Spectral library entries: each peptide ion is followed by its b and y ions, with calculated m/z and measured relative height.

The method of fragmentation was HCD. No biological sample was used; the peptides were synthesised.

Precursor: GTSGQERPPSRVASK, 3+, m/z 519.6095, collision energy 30
147.1128,3% <y1>
159.0764,11% <b2>
421.2481,2% <y8++>
499.2987,2% <y9++>
563.8200,8% <y10++>
626.8233,2% <b12++>
627.8493,6% <y11++>
656.3600,32% <y12++>
699.8760,100% <y13++>
705.8578,3% <b14++>
841.4890,2% <y8>

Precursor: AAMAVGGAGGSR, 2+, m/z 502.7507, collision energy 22
143.0815,3% <b2>
175.1190,1% <y1>
262.1510,1% <y2>
274.1220,18% <b3>
319.1725,2% <y3>
330.6748,2% <y8++>
345.1591,35% <b4>
366.1934,2% <y9++>
376.1939,8% <y4>
431.7136,23% <y10++>
444.2275,27% <b5>
447.2310,4% <y5>
467.2322,1% <y11++>
501.2490,6% <b6>
504.2525,18% <y6>
558.2704,2% <b7>
561.2739,100% <y7>
629.3076,3% <b8>
660.3423,45% <y8>
686.3290,1% <b9>
731.3795,26% <y9>
743.3505,1% <b10>
830.3825,1% <b11>
862.4200,6% <y10>

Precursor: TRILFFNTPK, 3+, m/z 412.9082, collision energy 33
129.5817,1% <b2++>
147.1128,13% <y1>
186.1237,1% <b3++>
242.6657,1% <b4++>
244.1656,93% <y2>
258.1561,54% <b2>
303.6659,2% <y5++>
345.2133,20% <y3>
371.2401,63% <b3>
459.2562,28% <y4>
484.3242,100% <b4>
606.3246,42% <y5>
631.3926,44% <b5>
753.3930,14% <y6>
778.4610,3% <b6>
892.5040,1% <b7>

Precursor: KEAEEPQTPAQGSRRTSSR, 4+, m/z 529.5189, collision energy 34
175.1190,2% <y1>
258.1448,5% <b2>
294.1372,1% <b5++>
303.6695,1% <y5++>
329.1819,2% <b3>
342.6636,2% <b6++>
349.1830,1% <y3>
401.5498,28% <y11+++>
406.6929,1% <b7++>
435.2324,5% <y12+++>
450.2307,1% <y4>
453.7468,1% <y8++>
457.2167,2% <b8++>
458.2245,4% <b4>
477.9185,2% <y13+++>
510.2695,93% <y14+++>
517.7761,3% <y9++>
553.2837,21% <y15+++>
553.2947,21% <y10++>
587.2672,21% <b5>
596.2979,18% <y16+++>
601.8210,67% <y11++>
605.2910,3% <b11++>
619.9769,100% <y17+++>
652.3449,21% <y12++>
662.9911,94% <y18+++>
684.3199,4% <b6>
716.3742,7% <y13++>
764.9006,35% <y14++>
812.3785,8% <b7>
829.4219,6% <y15++>
893.9432,3% <y16++>
913.4261,2% <b8>